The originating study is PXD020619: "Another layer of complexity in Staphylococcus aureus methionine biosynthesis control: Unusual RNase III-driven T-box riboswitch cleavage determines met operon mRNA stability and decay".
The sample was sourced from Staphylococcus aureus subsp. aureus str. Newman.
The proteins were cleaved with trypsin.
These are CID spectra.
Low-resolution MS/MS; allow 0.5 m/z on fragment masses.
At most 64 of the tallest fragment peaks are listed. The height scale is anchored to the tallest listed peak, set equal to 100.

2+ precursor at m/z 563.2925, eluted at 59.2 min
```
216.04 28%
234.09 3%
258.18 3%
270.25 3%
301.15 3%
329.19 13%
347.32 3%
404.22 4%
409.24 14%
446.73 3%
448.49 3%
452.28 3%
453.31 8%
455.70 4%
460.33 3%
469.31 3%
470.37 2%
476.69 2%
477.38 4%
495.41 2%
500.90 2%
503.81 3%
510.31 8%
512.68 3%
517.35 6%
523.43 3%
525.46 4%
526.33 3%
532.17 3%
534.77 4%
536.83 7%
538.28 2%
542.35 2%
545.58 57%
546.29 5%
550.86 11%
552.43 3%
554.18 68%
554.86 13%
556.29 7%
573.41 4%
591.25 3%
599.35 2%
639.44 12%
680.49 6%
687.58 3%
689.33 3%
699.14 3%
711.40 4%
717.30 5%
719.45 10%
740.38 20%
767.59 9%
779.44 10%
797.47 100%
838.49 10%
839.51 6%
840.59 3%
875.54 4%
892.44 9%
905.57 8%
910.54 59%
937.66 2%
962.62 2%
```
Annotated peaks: 234.09 (y_2), 347.32 (y_3), 510.31 (y_4), 639.44 (y_5), 740.38 (y_6), 797.47 (y_7), 910.54 (y_8), 216.04 (b_2), 329.19 (b_3), 892.44 (b_8), 469.31 (b_5-H2O), 599.35 (b_6-NH3), 301.15 (a_3), 779.44 (b_7 or y_7-H2O), 554.18 (prec-H2O++)
Putative peptide: TNIGTEYLSK 99%
Molecular formula: C49H80N12O18 | Theoretical neutral mass: 1124.5714 Da | Precursor mass error: -0.8 ppm | Share of listed intensity explained: 55% | Cleavages seen: 7 of 9 | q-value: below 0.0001 | Observed mass: 1124.570 Da | Stretches of unproven order: T1-N2, S9-K10